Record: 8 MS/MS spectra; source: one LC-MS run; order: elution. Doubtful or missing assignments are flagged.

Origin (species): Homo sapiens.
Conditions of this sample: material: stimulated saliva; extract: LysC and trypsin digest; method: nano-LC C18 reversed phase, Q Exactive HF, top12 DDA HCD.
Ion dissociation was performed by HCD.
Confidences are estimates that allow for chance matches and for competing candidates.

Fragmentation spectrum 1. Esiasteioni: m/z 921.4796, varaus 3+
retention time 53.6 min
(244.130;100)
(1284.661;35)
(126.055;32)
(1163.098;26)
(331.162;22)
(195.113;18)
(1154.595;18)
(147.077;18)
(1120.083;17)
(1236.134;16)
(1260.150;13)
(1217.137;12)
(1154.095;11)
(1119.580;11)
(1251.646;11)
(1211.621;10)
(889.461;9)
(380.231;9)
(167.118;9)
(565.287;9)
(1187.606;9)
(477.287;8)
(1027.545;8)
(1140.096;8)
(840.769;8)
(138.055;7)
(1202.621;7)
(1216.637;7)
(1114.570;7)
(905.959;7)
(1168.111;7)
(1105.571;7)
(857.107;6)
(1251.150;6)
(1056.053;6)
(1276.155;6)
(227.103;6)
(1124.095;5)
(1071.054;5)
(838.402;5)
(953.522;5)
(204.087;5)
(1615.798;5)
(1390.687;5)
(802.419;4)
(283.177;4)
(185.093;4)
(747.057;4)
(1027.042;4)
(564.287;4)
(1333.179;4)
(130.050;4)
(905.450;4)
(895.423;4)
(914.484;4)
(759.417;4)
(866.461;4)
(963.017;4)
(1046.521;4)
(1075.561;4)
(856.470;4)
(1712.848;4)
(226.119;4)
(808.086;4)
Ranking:
- PPPPPGKPQGPPPQGGRPQGPPQGQSPQ | almost certain, 99%
Fragment matches:
130.050 → y1-NH3
147.077 → y1
167.118 → a2
185.093 → SP internal
195.113 → b2
226.119 → y2-H2O
227.103 → y2-NH3
244.130 → y2
283.177 → PGK internal
331.162 → y3
380.231 → PPGK internal
477.287 → PPPGK internal
838.402 → y8
895.423 → y9
905.450 → y18^2
905.959 → y18^2 M+1
953.522 → b10
963.017 → b20^2
1046.521 → y21^2
1124.095 → b23^2
1187.606 → y24^2
1216.637 → b25^2
1217.137 → b25^2 M+1
1236.134 → y25^2
1251.150 → b26-H2O^2
1251.646 → b26-NH3^2
1260.150 → b26^2
1276.155 → y26-NH3^2
1284.661 → y26^2
1333.179 → y27^2
1390.687 → y14
1615.798 → y16
1712.848 → y17

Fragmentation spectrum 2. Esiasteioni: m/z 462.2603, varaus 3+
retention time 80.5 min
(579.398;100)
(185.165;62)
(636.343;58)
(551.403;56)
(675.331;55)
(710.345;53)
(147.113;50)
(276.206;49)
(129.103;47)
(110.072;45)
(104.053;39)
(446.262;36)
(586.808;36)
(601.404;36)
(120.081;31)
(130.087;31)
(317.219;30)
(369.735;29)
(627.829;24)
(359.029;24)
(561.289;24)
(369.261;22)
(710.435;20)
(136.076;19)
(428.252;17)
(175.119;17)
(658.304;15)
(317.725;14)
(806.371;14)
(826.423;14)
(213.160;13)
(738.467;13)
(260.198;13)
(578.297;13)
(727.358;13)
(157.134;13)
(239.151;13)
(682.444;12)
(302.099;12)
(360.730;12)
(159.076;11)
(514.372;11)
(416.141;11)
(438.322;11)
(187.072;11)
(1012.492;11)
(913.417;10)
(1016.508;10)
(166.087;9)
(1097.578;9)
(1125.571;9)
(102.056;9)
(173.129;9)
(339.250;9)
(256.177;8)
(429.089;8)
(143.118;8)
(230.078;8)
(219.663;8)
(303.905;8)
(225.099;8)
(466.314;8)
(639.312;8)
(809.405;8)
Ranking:
- LVRPLMNDEGLK | almost certain, 99%
Fragment matches:
102.056 → imm. E
104.053 → imm. M
129.103 → y1-H2O
130.087 → y1-NH3
147.113 → y1
159.076 → EG-CO internal
185.165 → a2
187.072 → EG internal
213.160 → b2
230.078 → ND internal
256.177 → VR internal
260.198 → y2
302.099 → DEG internal
317.219 → y3
369.261 → b3
416.141 → NDEG internal
428.252 → y4-H2O
438.322 → a4
446.262 → y4
466.314 → b4
551.403 → a5
561.289 → y5
578.297 → y10-NH3^2
579.398 → b5
586.808 → y10^2
627.829 → y11-NH3^2
636.343 → y11^2
658.304 → y6-NH3
675.331 → y6
682.444 → a6
710.435 → b6
806.371 → y7
1016.508 → y9
1097.578 → a10
1125.571 → b10

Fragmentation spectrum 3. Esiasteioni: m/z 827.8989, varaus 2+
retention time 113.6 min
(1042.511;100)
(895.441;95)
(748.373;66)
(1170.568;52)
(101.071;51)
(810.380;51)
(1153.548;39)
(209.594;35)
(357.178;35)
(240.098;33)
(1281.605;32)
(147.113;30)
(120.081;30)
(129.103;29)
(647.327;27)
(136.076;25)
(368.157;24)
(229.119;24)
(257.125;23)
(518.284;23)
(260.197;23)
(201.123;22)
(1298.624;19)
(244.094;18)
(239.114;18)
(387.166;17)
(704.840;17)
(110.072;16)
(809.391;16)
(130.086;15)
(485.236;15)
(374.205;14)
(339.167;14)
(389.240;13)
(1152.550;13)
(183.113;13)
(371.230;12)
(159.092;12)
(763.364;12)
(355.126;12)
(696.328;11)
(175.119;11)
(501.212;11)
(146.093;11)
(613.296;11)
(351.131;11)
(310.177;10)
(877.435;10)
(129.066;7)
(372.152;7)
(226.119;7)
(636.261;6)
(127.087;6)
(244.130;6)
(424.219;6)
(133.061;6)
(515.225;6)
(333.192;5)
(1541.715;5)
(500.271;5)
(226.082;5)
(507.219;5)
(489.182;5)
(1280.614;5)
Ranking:
- LDQQQFFTEEELK | highly likely, 90%
Fragment matches:
101.071 → imm. Q
120.081 → imm. F
129.103 → y1-H2O
130.086 → y1-NH3
147.113 → y1
201.123 → a2
229.119 → b2
244.094 → DQ internal
257.125 → QQ internal
260.197 → y2
339.167 → b3-H2O
357.178 → b3
371.230 → y3-H2O
372.152 → DQQ internal
389.240 → y3
485.236 → b4
489.182 → TEEE internal
500.271 → y4-H2O
518.284 → y4
613.296 → b5
647.327 → y5
704.840 → y11-H2O^2
748.373 → y6
877.435 → y7-H2O
895.441 → y7
1042.511 → y8
1152.550 → y9-H2O
1153.548 → y9-NH3
1170.568 → y9
1280.614 → y10-H2O
1281.605 → y10-NH3
1298.624 → y10
1541.715 → y12

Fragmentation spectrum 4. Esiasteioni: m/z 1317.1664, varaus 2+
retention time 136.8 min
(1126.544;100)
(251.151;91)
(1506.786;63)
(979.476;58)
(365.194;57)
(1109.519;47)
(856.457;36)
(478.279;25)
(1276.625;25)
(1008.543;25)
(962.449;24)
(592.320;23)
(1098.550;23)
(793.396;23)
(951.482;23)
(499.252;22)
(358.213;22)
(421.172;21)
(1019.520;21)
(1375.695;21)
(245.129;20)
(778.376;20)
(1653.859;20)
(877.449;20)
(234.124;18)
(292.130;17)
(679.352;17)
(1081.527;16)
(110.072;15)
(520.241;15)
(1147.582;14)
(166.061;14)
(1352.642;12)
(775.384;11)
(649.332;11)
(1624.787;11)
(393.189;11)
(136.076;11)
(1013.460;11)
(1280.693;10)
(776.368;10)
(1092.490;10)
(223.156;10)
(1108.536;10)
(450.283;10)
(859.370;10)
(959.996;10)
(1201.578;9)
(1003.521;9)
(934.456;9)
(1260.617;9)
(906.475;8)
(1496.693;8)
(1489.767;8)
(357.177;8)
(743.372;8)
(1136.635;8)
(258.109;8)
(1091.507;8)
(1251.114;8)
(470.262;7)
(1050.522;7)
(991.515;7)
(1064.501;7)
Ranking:
- LHNLNSNWFPEGSKPFIYQEVI selected as M+1 | highly likely, 90%
Fragment matches:
110.072 → imm. H
136.076 → imm. Y
223.156 → a2
245.129 → FP internal
251.151 → b2
258.109 → QE internal
292.130 → YQ internal
357.177 → QEV internal
358.213 → PFI internal
365.194 → b3
421.172 → YQE internal
450.283 → a4
470.262 → y4-H2O
478.279 → b4
499.252 → PEGSK internal
520.241 → YQEV internal
592.320 → b5
649.332 → PFIYQ internal
679.352 → b6
775.384 → b7-H2O
776.368 → b7-NH3
778.376 → PFIYQE internal
793.396 → b7
951.482 → a8
962.449 → b8-NH3
979.476 → b8
1008.543 → y8
1098.550 → a9
1108.536 → b9-H2O
1109.519 → b9-NH3
1126.544 → b9
1136.635 → y9
1201.578 → b20^2
1251.114 → b21^2
1280.693 → y11
1352.642 → b11
1489.767 → y13-NH3
1496.693 → b13
1506.786 → y13
1624.787 → b14
1653.859 → y14

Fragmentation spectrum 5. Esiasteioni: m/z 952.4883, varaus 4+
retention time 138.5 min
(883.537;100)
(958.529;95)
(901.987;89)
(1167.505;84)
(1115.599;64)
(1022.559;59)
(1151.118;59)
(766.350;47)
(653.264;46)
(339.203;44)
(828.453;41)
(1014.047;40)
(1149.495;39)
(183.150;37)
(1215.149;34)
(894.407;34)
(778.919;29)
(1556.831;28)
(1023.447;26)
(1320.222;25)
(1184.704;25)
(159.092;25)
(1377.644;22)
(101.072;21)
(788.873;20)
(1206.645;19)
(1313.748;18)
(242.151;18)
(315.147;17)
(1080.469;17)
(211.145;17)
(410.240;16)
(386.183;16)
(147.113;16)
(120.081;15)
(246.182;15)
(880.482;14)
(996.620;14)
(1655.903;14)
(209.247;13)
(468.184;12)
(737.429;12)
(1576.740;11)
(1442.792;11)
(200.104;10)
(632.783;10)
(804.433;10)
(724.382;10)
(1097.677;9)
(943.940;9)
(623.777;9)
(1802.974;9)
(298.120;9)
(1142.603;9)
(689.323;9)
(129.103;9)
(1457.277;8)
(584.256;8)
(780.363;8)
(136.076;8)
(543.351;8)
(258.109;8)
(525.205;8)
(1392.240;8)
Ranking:
- GAHSDGQLQEGSPIQAWQLFVNEESTIPRSPTVVK selected as M+1 | highly likely, 90%
Fragment matches:
101.072 → a2
120.081 → imm. F
129.103 → y1-H2O
147.113 → y1
159.092 → imm. W
183.150 → PI-CO internal
200.104 → QA internal
211.145 → PI internal
242.151 → QL internal
246.182 → y2
258.109 → QE internal
315.147 → WQ internal
339.203 → PIQ internal
386.183 → QAW internal
410.240 → PIQA internal
468.184 → b5
525.205 → b6
543.351 → y5
584.256 → b12^2
623.777 → b13-H2O^2
632.783 → b13^2
653.264 → b7
689.323 → b14^2
724.382 → PIQAWQ internal
766.350 → b8
778.919 → y14^2
780.363 → b16-NH3^2
788.873 → b16^2
828.453 → y15^2
880.482 → y23^3
883.537 → y8
894.407 → b9
901.987 → y16^2
958.529 → y17^2
996.620 → y9
1014.047 → y18-NH3^2
1022.559 → y18^2
1023.447 → b10
1080.469 → b11
1097.677 → y10
1115.599 → y19^2
1142.603 → y20-NH3^2
1149.495 → b12-H2O
1151.118 → y20^2
1167.505 → b12
1184.704 → y11
1215.149 → y21^2
1313.748 → y12
1320.222 → y23^2
1377.644 → b14
1392.240 → y25^2
1442.792 → y13
1556.831 → y14
1576.740 → b16
1655.903 → y15
1802.974 → y16

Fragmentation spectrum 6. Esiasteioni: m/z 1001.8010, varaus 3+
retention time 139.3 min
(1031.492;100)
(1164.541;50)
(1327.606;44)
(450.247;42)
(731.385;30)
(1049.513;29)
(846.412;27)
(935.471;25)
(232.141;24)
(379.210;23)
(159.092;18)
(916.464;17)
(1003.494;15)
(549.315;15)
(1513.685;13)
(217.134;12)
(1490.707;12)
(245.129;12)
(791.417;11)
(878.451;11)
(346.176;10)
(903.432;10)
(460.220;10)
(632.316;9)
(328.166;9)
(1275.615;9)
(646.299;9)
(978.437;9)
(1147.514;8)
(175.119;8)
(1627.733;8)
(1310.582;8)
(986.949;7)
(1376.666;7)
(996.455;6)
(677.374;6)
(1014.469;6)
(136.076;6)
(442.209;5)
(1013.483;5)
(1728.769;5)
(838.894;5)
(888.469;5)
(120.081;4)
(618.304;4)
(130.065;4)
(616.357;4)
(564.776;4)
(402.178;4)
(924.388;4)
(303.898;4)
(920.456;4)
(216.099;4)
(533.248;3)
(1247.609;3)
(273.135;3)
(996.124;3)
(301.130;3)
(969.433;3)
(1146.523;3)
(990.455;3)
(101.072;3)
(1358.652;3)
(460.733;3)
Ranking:
- N[Deamidated]FRNVVDGQPFTNWYDNGSNQVAFGR | more likely than not, 80%
- NFRN[Deamidated]VVDGQPFTNWYDNGSNQVAFGR | less likely, 15%
Fragment matches (first sequence):
101.072 → imm. Q
120.081 → imm. F
136.076 → imm. Y
159.092 → imm. W
175.119 → y1
216.099 → TN internal
217.134 → PF-CO internal
232.141 → y2
245.129 → PF internal
273.135 → NW-CO internal
301.130 → NW internal
328.166 → PFT-H2O internal
346.176 → PFT internal
379.210 → y3
402.178 → b3-NH3
450.247 → y4
460.220 → PFTN internal
533.248 → b4
549.315 → y5
564.776 → b10^2
632.316 → b5
646.299 → PFTNW internal
677.374 → y6
731.385 → b6
791.417 → y7
838.894 → b14^2
846.412 → b7
878.451 → y8
903.432 → b8
935.471 → y9
969.433 → b16-NH3^2
978.437 → y17-NH3^2
986.949 → y17^2
996.124 → parent-NH3^3
996.455 → parent-NH3^3 M+1
1003.494 → a9
1013.483 → b9-H2O
1014.469 → b9-NH3
1031.492 → b9
1049.513 → y10
1146.523 → y11-H2O
1147.514 → y11-NH3
1164.541 → y11
1275.615 → b11
1310.582 → y12-NH3
1327.606 → y12
1358.652 → b12-H2O
1376.666 → b12
1490.707 → b13
1513.685 → y13
1627.733 → y14
1728.769 → y15

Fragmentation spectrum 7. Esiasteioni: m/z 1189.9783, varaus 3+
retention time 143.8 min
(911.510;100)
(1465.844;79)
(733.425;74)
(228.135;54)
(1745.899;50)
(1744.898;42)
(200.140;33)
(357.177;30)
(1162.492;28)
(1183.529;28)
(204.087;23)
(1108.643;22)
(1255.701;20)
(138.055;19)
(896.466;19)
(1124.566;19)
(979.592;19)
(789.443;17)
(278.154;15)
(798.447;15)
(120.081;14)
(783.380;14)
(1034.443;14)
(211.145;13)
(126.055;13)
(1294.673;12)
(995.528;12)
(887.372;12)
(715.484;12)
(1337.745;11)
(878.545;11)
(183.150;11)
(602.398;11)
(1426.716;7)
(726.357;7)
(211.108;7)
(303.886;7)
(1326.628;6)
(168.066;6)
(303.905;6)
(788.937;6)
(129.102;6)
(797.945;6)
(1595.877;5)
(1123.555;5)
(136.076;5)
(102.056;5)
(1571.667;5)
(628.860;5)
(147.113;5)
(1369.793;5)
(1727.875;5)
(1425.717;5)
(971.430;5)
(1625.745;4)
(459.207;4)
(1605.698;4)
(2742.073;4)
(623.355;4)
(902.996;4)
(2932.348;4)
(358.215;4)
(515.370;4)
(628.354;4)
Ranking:
- KWNLLQQQTTTTSSKNLEPLFETYLSVLRK selected as M+1 | about even, 45%
- KWNLLQQQ[Deamidated]TTTTSSKNLEPLFETYLSVLRK | less likely, 15%
- KWNLLQQQTTTTSSKN[Deamidated]LEPLFETYLSVLRK | less likely, 10%
- KWN[Deamidated]LLQQQTTTTSSKNLEPLFETYLSVLRK | less likely, 10%
Fragment matches (first sequence):
102.056 → imm. E
120.081 → imm. F
129.102 → y1-H2O
136.076 → imm. Y
147.113 → y1
183.150 → PL-CO internal
200.140 → y3-NH3^2
211.145 → PL internal
228.135 → NL internal
357.177 → NLE internal
358.215 → PLF internal
515.370 → y4
602.398 → y5
628.354 → y10^2
628.860 → y10^2 M+1
715.484 → y6
733.425 → y12^2
788.937 → y13-H2O^2
789.443 → y13-H2O^2 M+1
797.945 → y13^2
798.447 → y13^2 M+1
878.545 → y7
902.996 → y15-NH3^2
911.510 → b7
979.592 → y8
1108.643 → y9
1255.701 → y10
1294.673 → b22^2
1426.716 → b24^2
1465.844 → y12

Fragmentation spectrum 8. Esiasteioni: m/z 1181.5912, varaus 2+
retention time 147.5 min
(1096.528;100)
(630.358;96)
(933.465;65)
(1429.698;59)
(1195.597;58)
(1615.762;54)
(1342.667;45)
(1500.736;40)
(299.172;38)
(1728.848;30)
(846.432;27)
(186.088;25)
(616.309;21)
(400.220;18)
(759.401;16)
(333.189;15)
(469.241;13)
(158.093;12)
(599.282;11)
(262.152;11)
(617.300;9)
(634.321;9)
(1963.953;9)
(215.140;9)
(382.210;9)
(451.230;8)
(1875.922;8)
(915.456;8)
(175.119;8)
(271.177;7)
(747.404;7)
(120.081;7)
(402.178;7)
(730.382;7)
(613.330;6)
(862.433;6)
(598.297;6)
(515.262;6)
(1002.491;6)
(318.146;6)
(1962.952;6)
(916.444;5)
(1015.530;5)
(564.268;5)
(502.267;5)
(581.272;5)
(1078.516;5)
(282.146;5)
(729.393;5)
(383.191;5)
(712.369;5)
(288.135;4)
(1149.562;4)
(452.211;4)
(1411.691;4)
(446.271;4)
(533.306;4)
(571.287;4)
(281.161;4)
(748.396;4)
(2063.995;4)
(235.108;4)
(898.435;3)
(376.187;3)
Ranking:
- NALTSFLDASFVYSSEPSLASR | almost certain, 99%
Fragment matches:
120.081 → imm. F
158.093 → a2
175.119 → y1
186.088 → b2
215.140 → LT internal
235.108 → SF internal
262.152 → y2
271.177 → a3
281.161 → b3-H2O
282.146 → b3-NH3
299.172 → b3
333.189 → y3
376.187 → FLD internal
382.210 → b4-H2O
383.191 → b4-NH3
400.220 → b4
446.271 → y4
469.241 → b5-H2O
533.306 → y5
598.297 → y11^2
613.330 → y6-NH3
616.309 → b6-H2O
617.300 → b6-NH3
630.358 → y6
634.321 → b6
729.393 → b7-H2O
730.382 → b7-NH3
747.404 → b7
759.401 → y7
846.432 → y8
862.433 → b8
915.456 → b9-H2O
916.444 → b9-NH3
933.465 → b9
1002.491 → b10-H2O
1078.516 → y10-H2O
1096.528 → y10
1149.562 → b11-H2O
1195.597 → y11
1342.667 → y12
1411.691 → b13-H2O
1429.698 → b13
1500.736 → y14
1615.762 → y15
1728.848 → y16
1875.922 → y17
1962.952 → y18
1963.953 → y18 M+1
2063.995 → y19